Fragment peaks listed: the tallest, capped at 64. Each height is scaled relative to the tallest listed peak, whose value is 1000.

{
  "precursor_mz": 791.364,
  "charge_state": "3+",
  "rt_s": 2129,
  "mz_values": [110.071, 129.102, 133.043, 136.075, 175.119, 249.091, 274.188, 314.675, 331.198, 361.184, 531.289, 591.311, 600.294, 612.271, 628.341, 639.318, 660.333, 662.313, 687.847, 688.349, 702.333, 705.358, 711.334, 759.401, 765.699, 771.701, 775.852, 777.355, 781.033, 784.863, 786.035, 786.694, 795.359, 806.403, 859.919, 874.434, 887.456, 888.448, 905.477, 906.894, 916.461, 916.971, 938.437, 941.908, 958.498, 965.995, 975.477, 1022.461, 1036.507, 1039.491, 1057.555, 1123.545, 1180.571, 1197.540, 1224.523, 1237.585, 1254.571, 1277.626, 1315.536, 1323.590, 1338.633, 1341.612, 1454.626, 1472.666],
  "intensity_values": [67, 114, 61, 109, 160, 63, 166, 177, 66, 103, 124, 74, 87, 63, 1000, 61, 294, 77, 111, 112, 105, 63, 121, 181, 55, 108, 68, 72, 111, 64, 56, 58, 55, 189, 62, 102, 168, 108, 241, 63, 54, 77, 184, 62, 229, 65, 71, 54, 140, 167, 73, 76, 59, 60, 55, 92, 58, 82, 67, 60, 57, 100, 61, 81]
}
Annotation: 110.071 [imm H]; 133.043 [imm C(cam)]; 175.119 [y1]; 274.188 [y2]; 600.294 [y11-H2O(2+)]; 660.333 [y6]; 702.333 [y13(2+)]; 759.401 [y7]; 777.355 [b8-H2O]; 795.359 [b8]; 887.456 [y8]; 958.498 [y9]; 1022.461 [b11-H2O]; 1057.555 [y10]; 1315.536 [b13]; 1472.666 [y14-H2O]
Match: DADGHLSVSSAN(deam)C(cam)VAQVGDVDVR (confidence 85%)
Calculated monoisotopic mass: 2371.0710 Da
Matched intensity: 27%
Neutral mass: 2371.070 Da

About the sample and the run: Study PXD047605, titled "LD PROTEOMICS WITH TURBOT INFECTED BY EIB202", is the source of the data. The sample material stems from Scophthalmus maximus. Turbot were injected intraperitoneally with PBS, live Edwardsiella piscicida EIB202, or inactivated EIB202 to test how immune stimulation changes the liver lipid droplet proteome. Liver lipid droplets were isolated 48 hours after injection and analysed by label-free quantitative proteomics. Experimental condition: material: liver lipid droplets; time: 48 hours post-injection; treatment: PBS injection (control). Digestion enzyme: trypsin. MS instrument: Q Exactive HF | fragmentation: HCD.